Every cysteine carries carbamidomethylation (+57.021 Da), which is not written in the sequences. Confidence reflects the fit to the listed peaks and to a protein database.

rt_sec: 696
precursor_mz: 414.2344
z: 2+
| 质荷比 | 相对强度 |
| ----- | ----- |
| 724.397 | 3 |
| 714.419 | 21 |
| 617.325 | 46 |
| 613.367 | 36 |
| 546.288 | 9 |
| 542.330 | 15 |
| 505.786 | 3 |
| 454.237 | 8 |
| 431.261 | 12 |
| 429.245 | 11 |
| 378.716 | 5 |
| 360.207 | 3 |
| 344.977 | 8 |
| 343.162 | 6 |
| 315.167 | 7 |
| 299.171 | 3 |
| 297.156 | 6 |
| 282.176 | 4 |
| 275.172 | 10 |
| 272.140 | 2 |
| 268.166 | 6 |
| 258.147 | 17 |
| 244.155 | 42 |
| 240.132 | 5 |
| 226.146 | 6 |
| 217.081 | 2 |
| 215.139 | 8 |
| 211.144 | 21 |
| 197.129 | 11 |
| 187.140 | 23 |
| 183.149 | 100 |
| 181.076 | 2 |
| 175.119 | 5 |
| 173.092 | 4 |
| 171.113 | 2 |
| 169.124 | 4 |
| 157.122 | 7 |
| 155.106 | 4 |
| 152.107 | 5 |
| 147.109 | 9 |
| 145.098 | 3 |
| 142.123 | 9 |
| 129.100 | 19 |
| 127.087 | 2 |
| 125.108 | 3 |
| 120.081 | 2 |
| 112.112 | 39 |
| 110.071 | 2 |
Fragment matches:
| m/z | ion |
|---|---|
| 275.172 | y2+ |
| 431.261 | y4+ |
| 546.288 | y5+ |
| 617.325 | y6+ |
| 211.144 | b2+ |
| 258.147 | y2-NH3+ |
| 183.149 | a2+ |
| 343.162 | internal-ADGV |
Best match: [Delta:H(2)C(2)]-ALADGVQK [likely, 80%]
Precursor neutral mass: 826.454 Da

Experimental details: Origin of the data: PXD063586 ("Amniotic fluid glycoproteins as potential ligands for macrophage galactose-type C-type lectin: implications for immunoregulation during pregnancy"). organism=Homo sapiens. The sample: material: amniotic fluid. Digestion protease: trypsin. Spectra were acquired on Orbitrap Exploris 480.